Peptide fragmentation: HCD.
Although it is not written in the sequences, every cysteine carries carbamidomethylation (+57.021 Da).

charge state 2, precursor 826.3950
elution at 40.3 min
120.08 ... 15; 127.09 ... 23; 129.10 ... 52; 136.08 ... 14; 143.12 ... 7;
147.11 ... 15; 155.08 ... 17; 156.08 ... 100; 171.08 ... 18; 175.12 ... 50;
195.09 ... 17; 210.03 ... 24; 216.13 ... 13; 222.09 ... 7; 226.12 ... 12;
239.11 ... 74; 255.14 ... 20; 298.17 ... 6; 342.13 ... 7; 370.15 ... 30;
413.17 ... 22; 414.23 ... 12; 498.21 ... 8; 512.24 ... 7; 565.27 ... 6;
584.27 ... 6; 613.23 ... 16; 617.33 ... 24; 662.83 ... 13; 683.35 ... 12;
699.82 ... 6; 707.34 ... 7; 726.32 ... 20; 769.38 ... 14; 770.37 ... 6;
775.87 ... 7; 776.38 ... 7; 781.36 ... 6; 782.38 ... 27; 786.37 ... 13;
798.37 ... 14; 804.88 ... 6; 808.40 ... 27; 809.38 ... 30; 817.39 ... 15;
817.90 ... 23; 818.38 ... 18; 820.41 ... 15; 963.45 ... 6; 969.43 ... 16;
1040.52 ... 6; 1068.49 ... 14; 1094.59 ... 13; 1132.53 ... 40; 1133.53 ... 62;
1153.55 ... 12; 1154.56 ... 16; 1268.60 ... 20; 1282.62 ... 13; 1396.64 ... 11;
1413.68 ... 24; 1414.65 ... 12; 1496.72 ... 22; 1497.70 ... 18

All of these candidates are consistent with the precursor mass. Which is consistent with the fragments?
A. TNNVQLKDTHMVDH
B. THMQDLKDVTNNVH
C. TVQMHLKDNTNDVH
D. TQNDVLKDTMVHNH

Selected: B, THMQDLKDVTNNVH. Match counts for b and y ions: 4 for A, 17 for B, 5 for C and 3 for D.

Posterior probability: 0.99
Fragment matches:
  156.08 y(1) +H
  255.14 y(2) +V
  584.27 y(5) +TNN
  683.35 y(6) +V
  798.37 y(7) +D
  1154.56 y(10) +DLK
  1282.62 y(11) +Q
  1413.68 y(12) +M
  707.34 y(12)++
  775.87 y(13)++ +H
  239.11 b(2) +TH
  370.15 b(3) +M
  498.21 b(4) +Q
  613.23 b(5) +D
  726.32 b(6) +L
  969.43 b(8) +KD
  1068.49 b(9) +V
  1496.72 b(13)
  1396.64 y(12)-NH3
  817.39 p-H2O++
  817.90 p-NH3++